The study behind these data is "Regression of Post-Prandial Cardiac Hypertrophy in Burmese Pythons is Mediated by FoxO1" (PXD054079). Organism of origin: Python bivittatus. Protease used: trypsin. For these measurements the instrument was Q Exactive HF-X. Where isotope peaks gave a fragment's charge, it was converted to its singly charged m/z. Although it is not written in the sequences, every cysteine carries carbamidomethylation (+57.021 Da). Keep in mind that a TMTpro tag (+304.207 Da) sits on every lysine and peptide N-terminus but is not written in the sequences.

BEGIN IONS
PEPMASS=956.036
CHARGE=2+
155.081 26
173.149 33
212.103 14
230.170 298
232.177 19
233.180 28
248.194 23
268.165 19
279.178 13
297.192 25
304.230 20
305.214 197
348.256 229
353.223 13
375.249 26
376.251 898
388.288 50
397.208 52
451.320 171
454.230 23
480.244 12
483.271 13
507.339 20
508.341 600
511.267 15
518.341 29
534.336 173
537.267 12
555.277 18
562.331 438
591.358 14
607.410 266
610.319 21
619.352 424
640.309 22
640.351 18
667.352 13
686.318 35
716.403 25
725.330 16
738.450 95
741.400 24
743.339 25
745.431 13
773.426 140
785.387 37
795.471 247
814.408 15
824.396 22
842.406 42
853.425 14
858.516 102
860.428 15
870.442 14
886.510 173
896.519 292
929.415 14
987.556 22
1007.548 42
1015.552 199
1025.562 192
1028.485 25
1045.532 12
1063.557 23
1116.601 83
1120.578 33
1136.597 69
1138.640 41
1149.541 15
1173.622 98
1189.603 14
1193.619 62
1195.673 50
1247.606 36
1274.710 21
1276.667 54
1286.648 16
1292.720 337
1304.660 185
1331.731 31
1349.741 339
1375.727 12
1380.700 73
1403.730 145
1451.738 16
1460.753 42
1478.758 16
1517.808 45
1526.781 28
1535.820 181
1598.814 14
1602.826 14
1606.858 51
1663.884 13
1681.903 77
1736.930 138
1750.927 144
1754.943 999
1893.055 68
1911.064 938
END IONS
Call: AWGPGLETGMVGK, 99%
Chemical formula: C74[13C]14H141N17[15N]4O23S
Calculated mass: 1910.0581 Da
Share of listed intensity explained: 72%
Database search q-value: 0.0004
Protein match: Filamin-C (FLNC, A0A9F5IMK9)
Species: Python bivittatus
Identified fragments: GP internal (155.081), GPG internal (212.103), PGL internal (268.165), tag ion (305.214), a1 (348.256), b1 (376.251), PGLE internal (397.208), y1 (451.320), y2 (508.341), a2 (534.336), PGLETG internal (555.277), b2 (562.331), a3 (591.358), y3 (607.410), b3 (619.352), b4 (716.403), y4 (738.450), a5 (745.431), b5 (773.426), y5 (795.471), a6 (858.516), b6 (886.510), y6 (896.519), a7 (987.556), y7-H2O (1007.548), b7 (1015.552), y7 (1025.562), b8 (1116.601), y8 (1138.640), b9 (1173.622), y9 (1195.673), y10-H2O (1274.710), a10 (1276.667), b10-H2O (1286.648), y10 (1292.720), b10 (1304.660), y11-H2O (1331.731), y11 (1349.741), a11 (1375.727), b11 (1403.730), b12 (1460.753), y12-H2O (1517.808), y12 (1535.820), precursor (1911.064)